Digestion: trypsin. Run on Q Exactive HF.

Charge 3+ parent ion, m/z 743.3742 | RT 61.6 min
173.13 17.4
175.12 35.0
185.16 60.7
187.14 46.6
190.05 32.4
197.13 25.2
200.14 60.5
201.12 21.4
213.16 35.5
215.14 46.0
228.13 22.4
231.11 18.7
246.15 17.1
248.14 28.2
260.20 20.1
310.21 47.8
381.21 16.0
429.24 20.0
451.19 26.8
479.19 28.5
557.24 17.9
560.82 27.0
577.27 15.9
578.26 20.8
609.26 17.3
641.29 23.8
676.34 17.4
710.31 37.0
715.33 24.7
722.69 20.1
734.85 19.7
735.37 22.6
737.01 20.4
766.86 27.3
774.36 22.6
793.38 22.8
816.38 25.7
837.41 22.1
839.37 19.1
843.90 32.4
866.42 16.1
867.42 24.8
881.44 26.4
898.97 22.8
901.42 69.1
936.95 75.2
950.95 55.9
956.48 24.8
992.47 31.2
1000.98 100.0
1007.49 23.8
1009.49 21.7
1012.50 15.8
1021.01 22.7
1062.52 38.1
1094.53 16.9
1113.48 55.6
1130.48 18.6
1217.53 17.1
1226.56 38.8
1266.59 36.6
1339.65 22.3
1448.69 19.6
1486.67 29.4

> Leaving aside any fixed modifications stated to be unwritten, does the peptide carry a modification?
No, none.

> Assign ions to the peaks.
y(3) +SFK at 381.21 | y(7) at 867.42 | y(9) +QV at 1094.53 | y(11) +GD at 1266.59 | y(12)²⁺ +Y at 715.33 | y(13) +G at 1486.67 | y(14)²⁺ +V at 793.38 | y(15)²⁺ +T at 843.90 | y(16)²⁺ +D at 901.42 | y(17)²⁺ +V at 950.95 | y(18)²⁺ +I at 1007.49 | b(2) +LT at 215.14 | y(6)-H2O at 735.37 | b(2)-H2O at 197.13 | b(3)-H2O at 310.21 | a(2) at 187.14

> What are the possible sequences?
LTIVDTVGYGDQVNKEDSFK (very strong)

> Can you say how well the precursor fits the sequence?
Compared with the calculated m/z (743.3742), the error amounts to 0.0 ppm.

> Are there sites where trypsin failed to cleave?
Yes, 1: after K15.